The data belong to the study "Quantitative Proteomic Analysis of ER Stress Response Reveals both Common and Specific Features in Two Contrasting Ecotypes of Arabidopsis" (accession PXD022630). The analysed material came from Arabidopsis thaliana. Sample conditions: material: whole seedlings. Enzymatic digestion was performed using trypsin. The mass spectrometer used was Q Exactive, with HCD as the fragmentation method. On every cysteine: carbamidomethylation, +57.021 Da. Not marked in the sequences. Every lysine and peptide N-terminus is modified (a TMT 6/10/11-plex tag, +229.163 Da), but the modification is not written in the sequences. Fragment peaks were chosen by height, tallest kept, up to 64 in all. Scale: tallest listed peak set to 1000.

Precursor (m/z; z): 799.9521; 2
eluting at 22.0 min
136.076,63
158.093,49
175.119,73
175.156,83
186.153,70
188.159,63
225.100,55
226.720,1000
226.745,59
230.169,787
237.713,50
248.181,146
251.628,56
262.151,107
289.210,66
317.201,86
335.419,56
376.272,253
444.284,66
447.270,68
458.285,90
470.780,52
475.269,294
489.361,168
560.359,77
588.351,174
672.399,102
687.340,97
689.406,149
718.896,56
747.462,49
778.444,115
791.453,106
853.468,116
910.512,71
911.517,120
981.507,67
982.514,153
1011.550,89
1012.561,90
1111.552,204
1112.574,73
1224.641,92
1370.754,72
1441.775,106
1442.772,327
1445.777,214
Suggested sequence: SGTITYEELK (confidence 99%)
Modifications: only the fixed ones
Molecular formula: C66[13C]8H121N13[15N]2O23
Theoretical neutral mass: 1597.8969 Da
Precursor error: -4.5 ppm
Explained intensity: 40%
Bonds covered: 8 of 9
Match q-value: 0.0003
Observed mass: 1597.890 Da
Residues the ladder does not order: G2-T3
Ion assignments: Y immonium (136.076), tag ion (230.169), a1+ (289.210), b1+ (317.201), y1+ (376.272), a3+ (447.270), b3+ (475.269), y2+ (489.361), a4+ (560.359), b4+ (588.351), b5+ (689.406), y4+ (747.462), prec-NH3++ (791.453), y5+ (910.512), b7+ (981.507), y6+ (1011.550), y6+ M+1 (1012.561)